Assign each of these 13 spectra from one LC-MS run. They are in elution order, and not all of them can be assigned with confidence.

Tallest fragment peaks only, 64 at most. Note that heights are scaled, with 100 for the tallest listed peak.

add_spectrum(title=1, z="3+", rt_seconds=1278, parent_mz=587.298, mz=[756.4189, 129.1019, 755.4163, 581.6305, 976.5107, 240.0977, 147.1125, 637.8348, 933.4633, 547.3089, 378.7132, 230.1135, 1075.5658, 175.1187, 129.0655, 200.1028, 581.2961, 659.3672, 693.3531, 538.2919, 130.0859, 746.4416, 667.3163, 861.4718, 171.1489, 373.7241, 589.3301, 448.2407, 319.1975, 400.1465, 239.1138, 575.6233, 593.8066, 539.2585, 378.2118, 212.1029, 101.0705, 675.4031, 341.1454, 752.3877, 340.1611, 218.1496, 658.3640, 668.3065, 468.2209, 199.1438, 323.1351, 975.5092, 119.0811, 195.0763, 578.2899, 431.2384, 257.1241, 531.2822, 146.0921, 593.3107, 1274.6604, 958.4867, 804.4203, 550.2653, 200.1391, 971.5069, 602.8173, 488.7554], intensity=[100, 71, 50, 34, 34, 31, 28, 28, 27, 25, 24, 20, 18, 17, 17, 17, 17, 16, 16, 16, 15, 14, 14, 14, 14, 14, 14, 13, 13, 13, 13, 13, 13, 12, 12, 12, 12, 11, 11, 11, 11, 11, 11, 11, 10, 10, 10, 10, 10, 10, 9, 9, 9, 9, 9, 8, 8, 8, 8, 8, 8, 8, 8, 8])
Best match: QQTQAQVDN(deam)AKVETAK
Estimated confidence: 99%
Not ruled out: nothing close
Chemical formula: C72H122N22O29
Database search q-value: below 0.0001
Explained peaks: 101.0705 a1 | 129.1019 y1-H2O | 130.0859 y1-NH3 | 147.1125 y1 | 200.1028 int. QA | 200.1391 y2-H2O | 212.1029 int. QT-H2O | 218.1496 y2 | 230.1135 int. QT | 239.1138 b2-H2O | 240.0977 b2-NH3 | 257.1241 b2 | 319.1975 y3 | 340.1611 b3-H2O | 341.1454 b3-NH3 | 373.7241 y7++ | 431.2384 y8++ | 448.2407 y4 | 468.2209 b4-H2O | 488.7554 y9++ | 538.2919 y10++ | 539.2585 b5-H2O | 547.3089 y5 | 581.2961 precursor-H2O+++ | 581.6305 precursor-NH3+++ | 593.3107 y11-H2O++ | 593.8066 y11-NH3++ | 637.8348 y12++ | 667.3163 b6-H2O | 668.3065 b6-NH3 | 675.4031 y6 | 693.3531 y13-NH3++ | 746.4416 y7 | 752.3877 y14++ | 861.4718 y8 | 958.4867 y9-H2O | 1075.5658 y10 | 1274.6604 y12

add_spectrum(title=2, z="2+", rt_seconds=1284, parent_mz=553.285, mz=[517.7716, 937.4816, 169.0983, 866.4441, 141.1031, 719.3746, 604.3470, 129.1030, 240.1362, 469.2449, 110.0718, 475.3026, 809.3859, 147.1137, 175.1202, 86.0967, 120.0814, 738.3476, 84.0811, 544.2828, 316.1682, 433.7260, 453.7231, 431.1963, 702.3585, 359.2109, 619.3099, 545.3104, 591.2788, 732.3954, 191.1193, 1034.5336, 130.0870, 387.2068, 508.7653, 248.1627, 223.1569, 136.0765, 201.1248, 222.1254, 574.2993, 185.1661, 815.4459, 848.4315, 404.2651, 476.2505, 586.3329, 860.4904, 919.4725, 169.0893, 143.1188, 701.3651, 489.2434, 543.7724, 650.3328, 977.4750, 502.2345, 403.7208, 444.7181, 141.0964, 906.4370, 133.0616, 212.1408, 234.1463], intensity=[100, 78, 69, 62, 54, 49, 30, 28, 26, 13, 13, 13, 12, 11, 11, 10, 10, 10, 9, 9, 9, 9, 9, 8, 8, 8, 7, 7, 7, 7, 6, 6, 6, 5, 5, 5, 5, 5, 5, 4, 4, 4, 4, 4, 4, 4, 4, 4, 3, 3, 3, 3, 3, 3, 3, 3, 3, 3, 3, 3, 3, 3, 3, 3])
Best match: APAFDEATRK
Estimated confidence: 99%
Not ruled out: nothing close
Chemical formula: C48H76N14O16
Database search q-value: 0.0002
Explained peaks: 84.0811 immonium K-NH3 | 120.0814 immonium F | 129.1030 y1-H2O | 130.0870 y1-NH3 | 141.1031 a2 | 147.1137 y1 | 169.0983 b2 | 212.1408 a3 | 222.1254 b3-H2O | 240.1362 b3 | 316.1682 int. PAF | 359.2109 a4 | 387.2068 b4 | 404.2651 y3 | 431.1963 int. PAFD | 433.7260 y7++ | 469.2449 y8++ | 475.3026 y4 | 502.2345 b5 | 508.7653 y9-H2O++ | 517.7716 y9++ | 544.2828 precursor-H2O++ | 586.3329 y5-H2O | 604.3470 y5 | 701.3651 y6-H2O | 719.3746 y6 | 848.4315 y7-H2O | 866.4441 y7 | 919.4725 y8-H2O | 937.4816 y8 | 1034.5336 y9

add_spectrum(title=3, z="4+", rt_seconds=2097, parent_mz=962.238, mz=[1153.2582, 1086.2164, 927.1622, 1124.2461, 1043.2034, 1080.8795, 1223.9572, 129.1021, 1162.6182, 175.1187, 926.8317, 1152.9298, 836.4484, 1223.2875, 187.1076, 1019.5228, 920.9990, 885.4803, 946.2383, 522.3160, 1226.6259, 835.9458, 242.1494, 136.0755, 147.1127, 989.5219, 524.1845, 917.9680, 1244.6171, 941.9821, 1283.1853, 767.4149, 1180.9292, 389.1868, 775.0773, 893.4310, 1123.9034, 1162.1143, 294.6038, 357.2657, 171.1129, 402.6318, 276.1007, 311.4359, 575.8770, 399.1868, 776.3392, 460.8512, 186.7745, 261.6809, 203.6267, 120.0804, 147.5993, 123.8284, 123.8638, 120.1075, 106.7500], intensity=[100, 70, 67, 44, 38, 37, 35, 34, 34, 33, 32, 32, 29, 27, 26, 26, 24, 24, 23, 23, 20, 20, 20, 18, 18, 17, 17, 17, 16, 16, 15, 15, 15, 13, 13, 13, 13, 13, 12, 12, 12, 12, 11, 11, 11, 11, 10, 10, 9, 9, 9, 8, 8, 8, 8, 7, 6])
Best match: IGAM(ox)SLEAYDGRIEPFTHAVHAVRPHQGQIETAAR selected as M+1
Estimated confidence: 98%
Not ruled out: nothing close
Chemical formula: C167H262N52O51S
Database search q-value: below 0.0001
Explained peaks: 120.0804 immonium F | 136.0755 immonium Y | 171.1129 b2 | 175.1187 y1 | 242.1494 b3 | 276.1007 int. GAM(ox) | 389.1868 b4 | 767.4149 y14++ | 775.0773 y21+++ | 835.9458 y15++ | 836.4484 y15++ isotope | 885.4803 y16++ | 920.9990 y17++ | 926.8317 y25+++ | 927.1622 y25+++ isotope | 989.5219 y18++ | 1019.5228 y27+++ | 1043.2034 y28+++ | 1086.2164 y29+++ | 1123.9034 y30+++ | 1124.2461 y30+++ isotope | 1152.9298 y31+++ | 1153.2582 y31+++ isotope | 1162.1143 y21++ | 1162.6182 y21++ isotope | 1226.6259 y22++ | 1244.6171 y34+++ | 1283.1853 y23++

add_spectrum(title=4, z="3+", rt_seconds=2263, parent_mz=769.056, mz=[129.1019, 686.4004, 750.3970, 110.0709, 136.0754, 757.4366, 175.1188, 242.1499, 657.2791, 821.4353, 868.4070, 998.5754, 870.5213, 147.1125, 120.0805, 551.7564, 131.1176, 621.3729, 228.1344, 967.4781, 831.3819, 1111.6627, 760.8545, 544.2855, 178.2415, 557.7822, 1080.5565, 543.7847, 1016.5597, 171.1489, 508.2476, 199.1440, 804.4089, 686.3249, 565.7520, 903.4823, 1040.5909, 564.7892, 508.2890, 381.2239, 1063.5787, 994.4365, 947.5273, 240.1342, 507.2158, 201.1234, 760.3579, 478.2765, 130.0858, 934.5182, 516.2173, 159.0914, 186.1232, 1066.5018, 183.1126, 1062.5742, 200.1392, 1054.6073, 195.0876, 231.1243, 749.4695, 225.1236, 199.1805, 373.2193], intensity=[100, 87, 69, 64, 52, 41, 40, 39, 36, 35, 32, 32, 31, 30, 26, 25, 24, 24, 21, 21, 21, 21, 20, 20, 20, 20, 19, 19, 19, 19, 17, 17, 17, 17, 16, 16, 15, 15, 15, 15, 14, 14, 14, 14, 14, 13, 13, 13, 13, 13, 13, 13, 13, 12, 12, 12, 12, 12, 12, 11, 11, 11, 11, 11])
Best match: LQDM(diox)MDKHVIQIAPLAFM(ox)R
Estimated confidence: 20%
Not ruled out: LQDMM(diox)DKHVIQIAPLAFM(ox)R (confidence 15%); none of these (confidence 65%)
Explained peaks (top candidate): 110.0709 immonium H | 120.0805 immonium F | 175.1188 y1 | 225.1236 b2-NH3 | 242.1499 b2 | 478.2765 int. HVIQ | 507.2158 b8-H2O++ | 516.2173 b8++ | 565.7520 b9++ | 686.3249 b11++ | 686.4004 y6-CH4SO | 750.3970 y6 | 757.4366 y7-CH4SO | 804.4089 y7-NH3 | 821.4353 y7 | 870.5213 y8-CH4SO | 934.5182 y8 | 998.5754 y9-CH4SO | 1062.5742 y9 | 1063.5787 y9 isotope | 1111.6627 y10-CH4SO

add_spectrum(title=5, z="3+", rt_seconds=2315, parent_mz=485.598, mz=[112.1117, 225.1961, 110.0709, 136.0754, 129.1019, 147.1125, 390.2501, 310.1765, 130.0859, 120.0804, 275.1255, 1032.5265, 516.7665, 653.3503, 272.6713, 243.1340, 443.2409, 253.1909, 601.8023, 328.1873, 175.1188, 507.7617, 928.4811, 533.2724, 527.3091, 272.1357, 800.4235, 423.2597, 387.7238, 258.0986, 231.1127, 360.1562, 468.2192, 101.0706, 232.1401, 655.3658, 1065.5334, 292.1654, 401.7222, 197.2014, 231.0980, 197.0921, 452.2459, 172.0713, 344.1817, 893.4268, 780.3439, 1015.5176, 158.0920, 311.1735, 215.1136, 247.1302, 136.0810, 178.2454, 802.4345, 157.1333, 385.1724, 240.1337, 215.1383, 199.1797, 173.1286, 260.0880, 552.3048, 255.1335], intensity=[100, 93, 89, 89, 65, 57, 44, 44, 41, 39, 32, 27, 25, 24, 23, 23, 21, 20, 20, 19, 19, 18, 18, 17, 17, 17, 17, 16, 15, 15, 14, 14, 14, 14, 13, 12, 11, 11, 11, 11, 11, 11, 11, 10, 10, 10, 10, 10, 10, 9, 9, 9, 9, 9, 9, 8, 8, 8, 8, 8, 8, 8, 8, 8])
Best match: (+26)-IIHHQFTELYK
Estimated confidence: 90%
Not ruled out: nothing close
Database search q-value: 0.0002
Species: Prevotella intermedia
Explained peaks: 101.0706 immonium Q | 110.0709 immonium H | 112.1117 a1 | 120.0804 immonium F | 129.1019 y1-H2O | 130.0859 y1-NH3 | 136.0754 immonium Y | 147.1125 y1 | 215.1383 int. EL-CO | 225.1961 a2 | 231.0980 int. TE | 243.1340 int. EL | 247.1302 int. HH-CO | 253.1909 b2 | 275.1255 int. HH | 292.1654 y2-H2O | 310.1765 y2 | 328.1873 b5++ | 344.1817 int. TEL | 390.2501 b3 | 401.7222 b6++ | 423.2597 y3 | 443.2409 b7-H2O++ | 452.2459 b7++ | 507.7617 b8-H2O++ | 516.7665 b8++ | 527.3091 b4 | 533.2724 y8++ | 552.3048 y4 | 601.8023 y9++ | 653.3503 y5 | 655.3658 b5 | 800.4235 y6 | 802.4345 b6 | 928.4811 y7 | 1032.5265 b8 | 1065.5334 y8

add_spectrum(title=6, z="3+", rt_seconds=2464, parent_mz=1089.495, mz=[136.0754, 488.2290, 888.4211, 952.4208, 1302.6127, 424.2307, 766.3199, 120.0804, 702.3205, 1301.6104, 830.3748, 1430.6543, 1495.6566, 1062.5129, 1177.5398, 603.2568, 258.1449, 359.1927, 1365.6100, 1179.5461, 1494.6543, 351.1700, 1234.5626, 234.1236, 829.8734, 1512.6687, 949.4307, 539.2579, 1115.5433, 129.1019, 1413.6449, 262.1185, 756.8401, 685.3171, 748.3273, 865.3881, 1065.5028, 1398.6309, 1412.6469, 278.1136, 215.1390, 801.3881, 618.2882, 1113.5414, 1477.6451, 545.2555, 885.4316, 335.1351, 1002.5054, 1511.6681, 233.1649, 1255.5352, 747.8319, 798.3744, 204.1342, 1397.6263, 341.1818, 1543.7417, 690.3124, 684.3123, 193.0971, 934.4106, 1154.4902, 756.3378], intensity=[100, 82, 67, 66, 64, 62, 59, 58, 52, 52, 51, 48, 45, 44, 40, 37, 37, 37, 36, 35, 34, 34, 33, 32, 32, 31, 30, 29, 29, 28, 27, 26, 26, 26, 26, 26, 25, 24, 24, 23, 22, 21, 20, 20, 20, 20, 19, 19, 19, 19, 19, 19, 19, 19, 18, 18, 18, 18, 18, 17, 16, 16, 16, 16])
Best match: SGITGEKM(ox)ELDGYNFIEGEN(deam)LSVYDHMAK selected as M+2
Estimated confidence: 80%
Not ruled out: none of these (confidence 20%)
Explained peaks: 120.0804 immonium F | 129.1019 y1-H2O | 136.0754 immonium Y | 258.1449 b3 | 335.1351 int. GYN | 341.1818 b4-H2O | 359.1927 b4 | 545.2555 b6 | 690.3124 b13-H2O++ | 747.8319 b14-NH3++ | 748.3273 b14-NH3++ isotope | 756.3378 b14++ | 756.8401 b14++ isotope | 829.8734 b15++ | 830.3748 b15++ isotope | 885.4316 b9-CH4SO | 949.4307 b9 | 1062.5129 b10 | 1113.5414 b11-CH4SO | 1177.5398 b11 | 1234.5626 b12 | 1397.6263 b13 | 1398.6309 b13 isotope | 1494.6543 b14-NH3 | 1495.6566 y26-NH3++ | 1511.6681 b14 | 1512.6687 b14 isotope

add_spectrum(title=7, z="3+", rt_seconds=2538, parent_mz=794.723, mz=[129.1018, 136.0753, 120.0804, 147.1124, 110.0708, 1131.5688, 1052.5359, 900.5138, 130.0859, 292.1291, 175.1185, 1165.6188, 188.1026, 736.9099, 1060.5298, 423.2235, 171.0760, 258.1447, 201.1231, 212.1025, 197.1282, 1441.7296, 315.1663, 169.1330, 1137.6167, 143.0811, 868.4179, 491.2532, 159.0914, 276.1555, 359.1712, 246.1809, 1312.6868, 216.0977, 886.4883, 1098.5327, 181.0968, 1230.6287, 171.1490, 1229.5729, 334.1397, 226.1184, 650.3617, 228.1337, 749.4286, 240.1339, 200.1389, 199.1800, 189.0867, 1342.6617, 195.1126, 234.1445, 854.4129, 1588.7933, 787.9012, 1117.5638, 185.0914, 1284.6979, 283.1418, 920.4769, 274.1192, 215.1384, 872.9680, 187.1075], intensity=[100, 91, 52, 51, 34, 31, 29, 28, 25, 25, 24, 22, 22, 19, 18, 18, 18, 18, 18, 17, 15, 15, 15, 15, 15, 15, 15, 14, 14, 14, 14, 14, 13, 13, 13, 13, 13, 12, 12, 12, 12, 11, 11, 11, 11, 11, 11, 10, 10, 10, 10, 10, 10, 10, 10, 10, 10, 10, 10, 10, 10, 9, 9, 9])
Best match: STYQVNTPNFVAC(pam)HVQAYLR
Estimated confidence: 40%
Not ruled out: none of these (confidence 60%)
Explained peaks: 110.0708 immonium H | 120.0804 immonium F | 136.0753 immonium Y | 171.0760 b2-H2O | 175.1185 y1 | 189.0867 b2 | 315.1663 int. VNT | 334.1397 b3-H2O | 359.1712 int. PNF | 650.3617 y5 | 749.4286 y6 | 886.4883 y7 | 1060.5298 y8 | 1131.5688 y9 | 1230.6287 y10 | 1588.7933 y13

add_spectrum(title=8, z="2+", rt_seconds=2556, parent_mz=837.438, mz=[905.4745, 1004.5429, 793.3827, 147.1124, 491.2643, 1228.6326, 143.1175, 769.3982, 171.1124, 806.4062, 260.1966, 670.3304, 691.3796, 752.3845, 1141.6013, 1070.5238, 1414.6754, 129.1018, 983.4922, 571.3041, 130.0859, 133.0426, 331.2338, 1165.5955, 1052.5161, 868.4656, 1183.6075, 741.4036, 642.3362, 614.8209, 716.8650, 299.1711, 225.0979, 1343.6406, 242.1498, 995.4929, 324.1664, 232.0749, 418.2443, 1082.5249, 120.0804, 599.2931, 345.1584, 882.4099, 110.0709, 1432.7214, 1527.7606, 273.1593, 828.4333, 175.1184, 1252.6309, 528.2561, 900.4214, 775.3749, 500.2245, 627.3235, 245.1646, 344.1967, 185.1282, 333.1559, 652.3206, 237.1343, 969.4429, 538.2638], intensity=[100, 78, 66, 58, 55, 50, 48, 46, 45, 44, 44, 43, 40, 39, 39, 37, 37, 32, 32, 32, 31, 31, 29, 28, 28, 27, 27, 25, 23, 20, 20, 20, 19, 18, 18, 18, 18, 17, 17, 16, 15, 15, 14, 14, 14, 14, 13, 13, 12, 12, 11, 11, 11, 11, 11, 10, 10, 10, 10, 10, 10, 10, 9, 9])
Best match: GIAGFSHVVDSIC(cam)AIK
Estimated confidence: 99%
Not ruled out: nothing close
Chemical formula: C74H120N20O22S
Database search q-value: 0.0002
Explained peaks: 110.0709 immonium H | 120.0804 immonium F | 129.1018 y1-H2O | 130.0859 y1-NH3 | 133.0426 immonium C(cam) | 143.1175 a2 | 147.1124 y1 | 171.1124 b2 | 185.1282 int. IA | 225.0979 int. SH | 232.0749 int. C(cam)A | 237.1343 int. HV | 242.1498 b3 | 260.1966 y2 | 299.1711 b4 | 324.1664 int. SHV | 331.2338 y3 | 345.1584 int. IC(cam)A | 491.2643 y4 | 571.3041 y10++ | 614.8209 y11++ | 642.3362 a7 | 652.3206 b7-H2O | 670.3304 b7 | 691.3796 y6 | 716.8650 y13++ | 741.4036 a8 | 752.3845 y14++ | 769.3982 b8 | 806.4062 y7 | 828.4333 precursor-H2O++ | 868.4656 b9 | 905.4745 y8 | 983.4922 b10 | 1004.5429 y9 | 1052.5161 b11-H2O | 1070.5238 b11 | 1141.6013 y10 | 1165.5955 b12-H2O | 1183.6075 b12 | 1228.6326 y11 | 1343.6406 b13 | 1414.6754 b14 | 1432.7214 y13 | 1527.7606 b15

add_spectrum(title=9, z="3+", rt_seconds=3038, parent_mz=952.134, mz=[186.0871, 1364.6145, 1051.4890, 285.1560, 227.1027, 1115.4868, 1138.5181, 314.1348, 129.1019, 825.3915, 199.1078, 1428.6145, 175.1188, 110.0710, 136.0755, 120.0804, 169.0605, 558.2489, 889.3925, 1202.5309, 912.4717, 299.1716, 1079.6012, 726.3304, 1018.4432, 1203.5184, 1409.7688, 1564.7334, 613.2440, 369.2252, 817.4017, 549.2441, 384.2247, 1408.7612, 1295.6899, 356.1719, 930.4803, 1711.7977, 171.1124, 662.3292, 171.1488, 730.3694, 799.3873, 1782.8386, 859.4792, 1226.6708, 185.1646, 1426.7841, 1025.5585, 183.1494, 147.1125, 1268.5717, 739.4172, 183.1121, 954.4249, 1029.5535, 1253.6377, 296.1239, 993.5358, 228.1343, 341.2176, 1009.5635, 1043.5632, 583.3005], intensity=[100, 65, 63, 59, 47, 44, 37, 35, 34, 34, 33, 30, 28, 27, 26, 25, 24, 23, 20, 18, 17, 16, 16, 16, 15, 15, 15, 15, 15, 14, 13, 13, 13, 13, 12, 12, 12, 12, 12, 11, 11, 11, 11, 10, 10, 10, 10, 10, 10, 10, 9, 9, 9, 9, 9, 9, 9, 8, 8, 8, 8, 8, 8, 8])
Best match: GQVVLLNFHAFSLPESPEYIM(ox)QM(diox)R
Estimated confidence: 90%
Not ruled out: nothing close
Chemical formula: C128H196N32O38S2
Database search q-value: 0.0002
Explained peaks: 110.0710 immonium H | 120.0804 immonium F | 136.0755 immonium Y | 169.0605 b2-NH3 | 175.1188 y1 | 186.0871 b2 | 199.1078 int. PE-CO | 227.1027 int. PE | 228.1343 int. QV | 285.1560 b3 | 296.1239 int. PES-H2O | 314.1348 int. PES | 341.2176 int. LLN | 356.1719 int. FHA | 384.2247 b4 | 549.2441 y8-H2O++ | 558.2489 y8++ | 613.2440 y4 | 662.3292 y5-CH4SO | 726.3304 y5 | 825.3915 y6-CH4SO | 889.3925 y6 | 1018.4432 y7 | 1051.4890 y8-CH4SO | 1079.6012 b10 | 1115.4868 y8 | 1138.5181 y9-CH4SO | 1226.6708 b11 | 1295.6899 b12-H2O | 1364.6145 y11-CH4SO | 1409.7688 b13-NH3 | 1426.7841 b13 | 1428.6145 y11 | 1564.7334 y13-CH4SO | 1711.7977 y14-CH4SO | 1782.8386 y15-CH4SO

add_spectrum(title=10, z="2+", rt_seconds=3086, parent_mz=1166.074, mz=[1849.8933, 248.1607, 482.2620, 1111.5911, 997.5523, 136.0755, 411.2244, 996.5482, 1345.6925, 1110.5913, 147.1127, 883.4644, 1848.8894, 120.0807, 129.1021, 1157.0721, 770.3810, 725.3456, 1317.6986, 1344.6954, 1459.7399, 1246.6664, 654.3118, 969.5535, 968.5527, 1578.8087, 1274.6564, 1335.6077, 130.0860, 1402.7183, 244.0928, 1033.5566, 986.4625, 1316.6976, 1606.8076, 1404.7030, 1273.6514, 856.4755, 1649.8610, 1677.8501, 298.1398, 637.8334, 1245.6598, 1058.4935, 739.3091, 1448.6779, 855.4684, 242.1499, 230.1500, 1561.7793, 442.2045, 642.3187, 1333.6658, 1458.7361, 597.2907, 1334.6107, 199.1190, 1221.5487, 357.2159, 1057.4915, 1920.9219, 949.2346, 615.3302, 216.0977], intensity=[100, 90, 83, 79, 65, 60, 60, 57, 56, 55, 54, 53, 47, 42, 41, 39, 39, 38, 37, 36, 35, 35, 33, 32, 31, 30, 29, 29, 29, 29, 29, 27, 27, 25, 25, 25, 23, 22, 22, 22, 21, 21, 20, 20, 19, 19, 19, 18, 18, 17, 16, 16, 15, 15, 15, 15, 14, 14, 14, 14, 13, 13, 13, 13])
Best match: no peptide assigned

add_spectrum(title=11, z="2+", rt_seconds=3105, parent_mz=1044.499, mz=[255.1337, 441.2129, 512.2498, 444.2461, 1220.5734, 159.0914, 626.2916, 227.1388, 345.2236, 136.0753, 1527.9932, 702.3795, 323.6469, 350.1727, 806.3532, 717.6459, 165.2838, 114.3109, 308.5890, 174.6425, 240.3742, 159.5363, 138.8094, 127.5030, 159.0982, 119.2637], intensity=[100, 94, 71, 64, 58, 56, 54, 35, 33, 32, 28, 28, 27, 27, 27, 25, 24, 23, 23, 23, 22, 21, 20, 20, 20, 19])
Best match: (+26)-IDWANIEPTYNAETPAEK
Estimated confidence: 40%
Not ruled out: none of these (confidence 60%)
Explained peaks: 136.0753 immonium Y | 159.0914 immonium W | 227.1388 a2 | 255.1337 b2 | 441.2129 b3 | 444.2461 y4 | 512.2498 b4 | 626.2916 b5 | 1220.5734 y11

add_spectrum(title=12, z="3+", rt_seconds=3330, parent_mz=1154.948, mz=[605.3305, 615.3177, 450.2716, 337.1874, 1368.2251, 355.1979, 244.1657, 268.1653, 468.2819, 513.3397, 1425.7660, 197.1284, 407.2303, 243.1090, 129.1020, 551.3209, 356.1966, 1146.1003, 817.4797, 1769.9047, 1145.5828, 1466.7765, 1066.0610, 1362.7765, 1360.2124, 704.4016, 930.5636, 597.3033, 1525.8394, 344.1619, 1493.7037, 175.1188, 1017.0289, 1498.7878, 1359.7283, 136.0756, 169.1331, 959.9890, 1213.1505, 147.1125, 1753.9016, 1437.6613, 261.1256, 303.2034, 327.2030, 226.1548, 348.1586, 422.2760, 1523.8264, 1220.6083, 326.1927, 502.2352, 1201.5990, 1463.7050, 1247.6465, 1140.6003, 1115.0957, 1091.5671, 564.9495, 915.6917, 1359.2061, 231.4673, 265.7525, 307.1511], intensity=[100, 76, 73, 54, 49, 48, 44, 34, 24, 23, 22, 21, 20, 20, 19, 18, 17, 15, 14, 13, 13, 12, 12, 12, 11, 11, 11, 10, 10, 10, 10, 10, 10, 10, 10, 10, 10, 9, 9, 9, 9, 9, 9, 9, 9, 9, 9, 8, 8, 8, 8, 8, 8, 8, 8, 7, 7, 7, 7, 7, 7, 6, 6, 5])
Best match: (+26)-LGASLM(ox)IPVDEFNRFTISADANKLLVPTYPK
Estimated confidence: 40%
Not ruled out: none of these (confidence 60%)
Explained peaks: 129.1020 y1-H2O | 136.0756 immonium Y | 147.1125 y1 | 169.1331 a2 | 197.1284 b2 | 226.1548 y2-H2O | 244.1657 y2 | 261.1256 int. LM(ox) | 268.1653 b3 | 327.2030 a4 | 337.1874 b4-H2O | 348.1586 int. SLM(ox) | 355.1979 b4 | 407.2303 y3 | 450.2716 b5-H2O | 468.2819 b5 | 551.3209 b6-CH4SO | 597.3033 b6-H2O | 605.3305 y5 | 615.3177 b6 | 704.4016 y6 | 817.4797 y7 | 930.5636 y8 | 1368.2251 y24++

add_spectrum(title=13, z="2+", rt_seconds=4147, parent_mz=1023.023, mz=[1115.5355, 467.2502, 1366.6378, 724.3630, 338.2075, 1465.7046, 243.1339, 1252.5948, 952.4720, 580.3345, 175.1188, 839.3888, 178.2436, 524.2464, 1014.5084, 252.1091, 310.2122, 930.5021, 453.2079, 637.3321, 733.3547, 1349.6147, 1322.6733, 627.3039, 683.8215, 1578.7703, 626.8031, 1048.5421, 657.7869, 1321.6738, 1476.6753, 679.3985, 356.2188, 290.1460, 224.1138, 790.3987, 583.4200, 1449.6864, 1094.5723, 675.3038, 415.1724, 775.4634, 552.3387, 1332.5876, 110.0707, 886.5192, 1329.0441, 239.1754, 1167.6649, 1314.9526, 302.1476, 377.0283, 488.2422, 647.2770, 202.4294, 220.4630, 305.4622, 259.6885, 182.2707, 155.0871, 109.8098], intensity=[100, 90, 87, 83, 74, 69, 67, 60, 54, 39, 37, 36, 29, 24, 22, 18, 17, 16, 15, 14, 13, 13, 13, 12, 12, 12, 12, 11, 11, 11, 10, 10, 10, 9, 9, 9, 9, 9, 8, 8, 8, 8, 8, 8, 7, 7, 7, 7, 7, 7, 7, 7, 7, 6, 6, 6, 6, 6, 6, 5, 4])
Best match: ELLE(-h2o)IVNHYLDSLAYDR
Estimated confidence: 90%
Not ruled out: nothing close
Chemical formula: C93H141N23O29
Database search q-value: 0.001
Explained peaks: 110.0707 immonium H | 175.1188 y1 | 224.1138 int. NH-CO | 243.1339 b2 | 252.1091 int. NH | 290.1460 y2 | 338.2075 b3-H2O | 356.2188 b3 | 415.1724 int. NHY | 453.2079 y3 | 467.2502 b4 | 524.2464 y4 | 552.3387 a5 | 580.3345 b5 | 626.8031 y10++ | 627.3039 y10++ isotope | 637.3321 y5 | 675.3038 y11-NH3++ | 679.3985 b6 | 683.8215 y11++ | 724.3630 y6 | 733.3547 y12++ | 839.3888 y7 | 930.5021 b8 | 952.4720 y8 | 1014.5084 precursor-NH3++ | 1115.5355 y9 | 1252.5948 y10 | 1321.6738 b11 | 1322.6733 b11 isotope | 1349.6147 y11-NH3 | 1366.6378 y11 | 1465.7046 y12

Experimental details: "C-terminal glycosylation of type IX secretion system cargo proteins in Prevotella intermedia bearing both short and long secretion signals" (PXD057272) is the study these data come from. Sample from Prevotella intermedia ATCC 25611 = DSM 20706. Sample details: strain: ATCC 25611; medium: brain-heart infusion and tryptic soy broth with hemin, vitamin K and cysteine; time: 24 h growth. The protease here was trypsin. Run on Orbitrap Fusion Lumos.